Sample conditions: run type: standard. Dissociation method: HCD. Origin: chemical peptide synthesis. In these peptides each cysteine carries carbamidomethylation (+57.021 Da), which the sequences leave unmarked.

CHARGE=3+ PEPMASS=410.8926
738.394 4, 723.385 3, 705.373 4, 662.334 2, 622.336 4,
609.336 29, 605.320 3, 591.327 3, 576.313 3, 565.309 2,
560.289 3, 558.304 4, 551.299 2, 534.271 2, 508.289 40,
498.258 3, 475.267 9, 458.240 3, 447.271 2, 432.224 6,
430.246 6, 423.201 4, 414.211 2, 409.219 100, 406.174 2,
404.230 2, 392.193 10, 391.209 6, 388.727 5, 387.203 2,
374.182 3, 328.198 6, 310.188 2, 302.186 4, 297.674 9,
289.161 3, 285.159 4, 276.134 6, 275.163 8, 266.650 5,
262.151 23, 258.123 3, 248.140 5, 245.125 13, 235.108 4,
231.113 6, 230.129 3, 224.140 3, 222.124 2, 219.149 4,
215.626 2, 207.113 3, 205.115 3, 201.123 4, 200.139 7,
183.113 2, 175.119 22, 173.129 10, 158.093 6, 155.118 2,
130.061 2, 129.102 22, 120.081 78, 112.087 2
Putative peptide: AKQFFTVFSR
Probability: 99%
Mods: none; Chemical formula: C59H87N15O14; Precursor mass error: +0.2 ppm; Explained intensity: 77%; Measured neutral mass: 1229.656 Da
Fragment matches: Imm-R-NH3 at 112.087 | Imm-F at 120.081 | y1-NH3 at 158.093 | int TV-CO at 173.129 | y1 at 175.119 | b2-NH3 at 183.113 | b2 at 200.139 | int TV at 201.123 | y3²⁺ at 205.115 | int FS-CO at 207.113 | int FS at 235.108 | y2-NH3 at 245.125 | int QF-CO at 248.140 | y2 at 262.151 | int QF at 276.134 | b3-H2O at 310.188 | b3 at 328.198 | y3-H2O at 391.209 | y3-NH3 at 392.193 | int KQF at 404.230 | y3 at 409.219 | int QFF at 423.201 | a4 at 447.271 | b4-NH3 at 458.240 | b4 at 475.267 | y4 at 508.289 | int KQFF at 551.299 | y5-H2O at 591.327 | y5 at 609.336 | b5 at 622.336 | b6-H2O at 705.373 | b6 at 723.385 | y6-H2O at 738.394